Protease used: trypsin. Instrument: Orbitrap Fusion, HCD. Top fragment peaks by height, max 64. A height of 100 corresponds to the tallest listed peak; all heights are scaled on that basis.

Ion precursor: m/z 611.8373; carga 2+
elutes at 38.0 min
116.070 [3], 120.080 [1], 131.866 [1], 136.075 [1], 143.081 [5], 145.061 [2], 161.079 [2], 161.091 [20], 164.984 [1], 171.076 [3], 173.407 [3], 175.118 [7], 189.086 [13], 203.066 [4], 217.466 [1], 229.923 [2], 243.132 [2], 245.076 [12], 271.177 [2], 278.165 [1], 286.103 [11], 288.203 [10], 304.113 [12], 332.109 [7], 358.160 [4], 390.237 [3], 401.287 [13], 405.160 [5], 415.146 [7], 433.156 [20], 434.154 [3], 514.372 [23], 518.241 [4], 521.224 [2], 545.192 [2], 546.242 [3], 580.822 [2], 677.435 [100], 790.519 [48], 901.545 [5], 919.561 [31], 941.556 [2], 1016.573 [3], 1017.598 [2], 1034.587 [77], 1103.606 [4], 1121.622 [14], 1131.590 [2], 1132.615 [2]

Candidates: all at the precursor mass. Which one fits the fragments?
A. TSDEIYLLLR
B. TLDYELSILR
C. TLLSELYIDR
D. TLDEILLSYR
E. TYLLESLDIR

A, which is TSDEIYLLLR. Looking at matched b and y ions, we get 13 for A, 4 for B, 2 for C, 2 for D and 3 for E.

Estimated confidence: 0.99
Annotation:
136.08,Imm-Y
161.09,a2
171.08,b2-H2O
175.12,y1
189.09,b2
203.07,int. SD
243.13,int. EI
245.08,int. DE
271.18,y2-NH3
286.10,b3-H2O
288.20,y2
304.11,b3
332.11,int. SDE
358.16,int. DEI
390.24,int. IYL
401.29,y3
405.16,a4
415.15,b4-H2O
433.16,b4
514.37,y4
518.24,a5
521.22,int. DEIY
546.24,b5
677.44,y5
790.52,y6
901.55,y7-H2O
919.56,y7
1016.57,y8-H2O
1034.59,y8
1103.61,y9-H2O
1121.62,y9